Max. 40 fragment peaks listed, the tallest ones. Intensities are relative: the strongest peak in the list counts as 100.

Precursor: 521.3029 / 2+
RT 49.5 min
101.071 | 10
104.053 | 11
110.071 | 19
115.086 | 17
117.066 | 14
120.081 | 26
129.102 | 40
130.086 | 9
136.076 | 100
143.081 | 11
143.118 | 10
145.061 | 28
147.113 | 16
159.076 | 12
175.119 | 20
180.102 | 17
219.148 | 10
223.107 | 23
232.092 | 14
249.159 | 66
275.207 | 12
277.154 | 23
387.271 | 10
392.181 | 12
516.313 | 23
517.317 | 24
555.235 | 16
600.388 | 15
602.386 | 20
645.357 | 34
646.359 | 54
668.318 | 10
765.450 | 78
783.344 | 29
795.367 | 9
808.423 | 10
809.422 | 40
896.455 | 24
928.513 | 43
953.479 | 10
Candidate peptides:
1) IYYLDVKK, probability 0.99
Modifications: none
Molecular formula: C51H80N10O13
Intensity explained: 43%
Precursor neutral mass: 1040.591 Da
Residues the ladder does not order: L4-V6
Marked peaks: y1-H2O 129.102, y1-NH3 130.086, immonium Y 136.076, y1 147.113, a2 249.159, y2 275.207, b2 277.154, internal YLD 392.181, y5 602.386, y6 765.450, y7 928.513
Likely interfering peptide: SGSYEEVLR (2+, m/z 520.25): b2 145.061, y1 175.119, b3 232.092, y3 387.271, y4 516.313, y5 645.357, y6 808.423

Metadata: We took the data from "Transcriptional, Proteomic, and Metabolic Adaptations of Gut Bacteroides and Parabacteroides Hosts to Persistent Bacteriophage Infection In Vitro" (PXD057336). Peptides were generated by digestion with trypsin. Which instrument and fragmentation? Orbitrap Exploris 480 and HCD.